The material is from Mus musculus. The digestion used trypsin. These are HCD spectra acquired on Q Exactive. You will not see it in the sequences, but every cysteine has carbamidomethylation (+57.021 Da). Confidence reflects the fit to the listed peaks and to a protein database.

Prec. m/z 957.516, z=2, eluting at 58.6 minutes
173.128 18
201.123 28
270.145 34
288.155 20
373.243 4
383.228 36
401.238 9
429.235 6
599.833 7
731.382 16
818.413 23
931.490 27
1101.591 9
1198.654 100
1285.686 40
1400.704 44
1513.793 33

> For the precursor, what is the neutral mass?
1913.017 Da = 2 × (m/z − 1.00728).

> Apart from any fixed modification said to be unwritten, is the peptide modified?
Yes, list a diglycine remnant of ubiquitin on K15.

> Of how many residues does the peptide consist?
It contains 17 residues.

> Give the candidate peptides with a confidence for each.
1) SISIIDSPGILSGEK[+114.0429]QR, 99%

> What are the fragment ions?
173.128: a2
201.123: b2
270.145: b3-H2O
288.155: b3
373.243: a4
383.228: b4-H2O
401.238: b4
429.235: internal-SIID
599.833: y10(2+)
731.382: y5
818.413: y6
931.490: y7
1101.591: y9
1198.654: y10
1285.686: y11
1400.704: y12
1513.793: y13

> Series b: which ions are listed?
b2, b3 and b4.